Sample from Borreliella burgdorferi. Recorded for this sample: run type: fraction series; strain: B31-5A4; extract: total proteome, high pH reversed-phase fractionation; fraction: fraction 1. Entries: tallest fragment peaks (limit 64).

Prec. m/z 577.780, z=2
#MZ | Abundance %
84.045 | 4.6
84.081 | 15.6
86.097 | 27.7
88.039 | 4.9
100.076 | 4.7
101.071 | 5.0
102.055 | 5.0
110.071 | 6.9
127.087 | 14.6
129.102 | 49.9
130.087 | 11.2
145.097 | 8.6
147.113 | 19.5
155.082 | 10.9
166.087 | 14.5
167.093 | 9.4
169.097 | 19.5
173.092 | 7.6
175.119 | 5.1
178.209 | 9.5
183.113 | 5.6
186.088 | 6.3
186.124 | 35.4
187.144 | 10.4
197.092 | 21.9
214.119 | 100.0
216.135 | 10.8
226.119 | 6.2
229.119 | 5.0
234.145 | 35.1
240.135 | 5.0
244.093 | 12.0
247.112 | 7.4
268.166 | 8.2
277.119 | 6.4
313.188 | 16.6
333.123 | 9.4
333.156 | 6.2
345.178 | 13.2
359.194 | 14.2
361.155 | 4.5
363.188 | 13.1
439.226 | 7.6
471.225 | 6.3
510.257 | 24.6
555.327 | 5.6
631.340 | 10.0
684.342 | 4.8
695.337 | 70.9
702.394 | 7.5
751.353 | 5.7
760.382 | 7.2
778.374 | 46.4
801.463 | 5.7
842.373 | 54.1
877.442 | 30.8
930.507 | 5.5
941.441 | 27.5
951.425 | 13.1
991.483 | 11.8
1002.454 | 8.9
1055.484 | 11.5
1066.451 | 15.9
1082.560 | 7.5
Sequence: VNVM(ox)GQFESK
Confidence: high, 99%
Runners-up: n/a
PTMs: oxidation on M4 | Molecular formula: C49H79N13O17S | Calculated monoisotopic mass: 1153.5438 Da | Explained intensity: 69% | Backbone bonds with an ion: 8 of 9 | Neutral mass: 1153.545 Da | Residues whose order the peaks leave open: G5-Q6
Interpreted peaks:
immonium E-H2O: 84.045
immonium K-NH3: 84.081
immonium Q: 101.071
immonium E: 102.055
y1-H2O: 129.102
y1-NH3: 130.087
y1: 147.113
internal GQ: 186.088
a2: 186.124
b2-NH3: 197.092
b2: 214.119
y2-H2O: 216.135
y2: 234.145
internal VM(ox): 247.112
internal FE: 277.119
b3: 313.188
internal M(ox)GQ: 333.123
internal GQF: 333.156
y3-H2O: 345.178
internal NVM(ox): 361.155
y3: 363.188
y8-CH4SO 2+: 439.226
y8 2+: 471.225
y4: 510.257
y6: 695.337
y7-CH4SO: 778.374
y7: 842.373
y8-CH4SO: 877.442
y8: 941.441
y9-CH4SO: 991.483
y9: 1055.484